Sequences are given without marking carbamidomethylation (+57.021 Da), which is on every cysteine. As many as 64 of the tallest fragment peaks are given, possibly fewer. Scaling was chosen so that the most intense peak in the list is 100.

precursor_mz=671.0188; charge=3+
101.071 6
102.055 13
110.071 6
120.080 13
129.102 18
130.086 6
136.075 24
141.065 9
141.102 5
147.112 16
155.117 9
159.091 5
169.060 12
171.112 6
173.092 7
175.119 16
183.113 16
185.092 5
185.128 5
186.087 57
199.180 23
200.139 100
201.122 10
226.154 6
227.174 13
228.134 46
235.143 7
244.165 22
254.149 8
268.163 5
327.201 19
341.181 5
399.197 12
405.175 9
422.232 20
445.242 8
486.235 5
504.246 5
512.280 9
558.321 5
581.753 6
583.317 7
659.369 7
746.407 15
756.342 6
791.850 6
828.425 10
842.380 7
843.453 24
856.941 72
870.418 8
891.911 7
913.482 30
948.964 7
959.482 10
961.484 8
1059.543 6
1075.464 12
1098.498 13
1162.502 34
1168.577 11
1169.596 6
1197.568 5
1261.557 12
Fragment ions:
| m/z | ion |
|---|---|
| 147.11 | y1 |
| 244.17 | y2 |
| 445.24 | y4 |
| 558.32 | y5 |
| 659.37 | y6 |
| 746.41 | y7 |
| 843.45 | y8 |
| 422.23 | y8++ |
| 828.43 | y15++ |
| 856.94 | y16++ |
| 913.48 | y17++ |
| 186.09 | b2 |
| 1168.58 | b11 |
| 129.10 | y1-H2O |
| 130.09 | y1-NH3 |
| 226.15 | y2-H2O |
| 341.18 | y3-NH3 |
| 169.06 | b2-NH3 |
| 228.13 | int. IGG |
| 102.06 | immonium E |
Sequences that fit:
- ANIGGLRLDEEPSTISNPK (high, 99%)
Elemental formula: C85H143N25O31; Precursor error: -1.8 ppm; Share of listed intensity explained: 44%; Backbone bonds with an ion: 10 of 18; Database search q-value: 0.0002

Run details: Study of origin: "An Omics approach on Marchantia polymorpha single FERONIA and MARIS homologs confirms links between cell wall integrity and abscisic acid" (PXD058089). Organism(s): Marchantia polymorpha. Recorded for this sample: run type: fraction series; material: thallus with rhizoids; pooled conditions: Tak-1, Tak-2, Mpfer-1, Mpmri-1; extract: strong cation exchange fractionation; fraction: SCX fraction 8. Proteins were cut into peptides with trypsin. Spectra from Q Exactive Plus, fragmentation method HCD.